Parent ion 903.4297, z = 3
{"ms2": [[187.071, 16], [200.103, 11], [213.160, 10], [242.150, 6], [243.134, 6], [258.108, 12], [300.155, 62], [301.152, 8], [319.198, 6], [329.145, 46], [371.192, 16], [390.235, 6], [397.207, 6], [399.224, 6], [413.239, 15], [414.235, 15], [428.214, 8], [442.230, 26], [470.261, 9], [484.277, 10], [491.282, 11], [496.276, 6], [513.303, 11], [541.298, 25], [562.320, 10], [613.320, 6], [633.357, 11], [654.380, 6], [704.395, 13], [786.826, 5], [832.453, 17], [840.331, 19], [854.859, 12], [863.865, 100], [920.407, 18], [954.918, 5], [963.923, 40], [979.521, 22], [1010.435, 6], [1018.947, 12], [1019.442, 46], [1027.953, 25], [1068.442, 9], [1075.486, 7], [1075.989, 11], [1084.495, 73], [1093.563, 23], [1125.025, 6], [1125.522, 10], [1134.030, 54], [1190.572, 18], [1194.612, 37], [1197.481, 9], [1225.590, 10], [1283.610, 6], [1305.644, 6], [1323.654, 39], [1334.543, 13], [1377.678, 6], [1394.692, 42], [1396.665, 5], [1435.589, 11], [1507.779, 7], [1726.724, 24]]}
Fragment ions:
187.07: internal GE
200.10: b3+
213.16: internal IV
242.15: internal IQ
243.13: internal EI
258.11: internal AGE
300.16: internal GEI
301.15: a4+
329.15: b4+
371.19: internal AGEI
399.22: internal GEIV
414.24: a5+
442.23: b5+
513.30: a6+
541.30: b6+
654.38: b7+
786.83: y12++
840.33: y6+
854.86: y14-H2O++
863.87: y14++
920.41: y15++
954.92: y16-H2O++
963.92: y16++
1018.95: y17-H2O++
1019.44: y17-NH3++
1027.95: y17++
1068.44: y8+
1075.49: y18-H2O++
1075.99: y18-NH3++
1084.50: y18++
1125.03: y19-H2O++
1125.52: y19-NH3++
1134.03: y19++
1190.57: y20++
1197.48: y9+
1283.61: y22++
1334.54: y10+
1435.59: y11+
1726.72: y14+
ID: AAGEIVIQSLPGHTHELDEFNC(cam)DR
Chance of being right: 99%
Alternative assignments: nothing close
Mods: carbamidomethylation on C22 | Share of listed intensity explained: 71% | Bonds covered: 15 of 23 | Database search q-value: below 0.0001 | Organism: Cupriavidus necator

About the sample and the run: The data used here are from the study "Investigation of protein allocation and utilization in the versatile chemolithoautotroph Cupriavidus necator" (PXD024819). The sample originates from Cupriavidus necator H16. Sample details: strain: H16 (DSM 428); genome: GCA_000009285.2; material: whole cells; setting: chemostat steady state; medium: minimal medium, ammonium limitation (fructose carbon source); dilution rate: 0.25 per hour. The digestion used trypsin. Tandem mass spectra were obtained on Q Exactive HF by means of HCD fragmentation.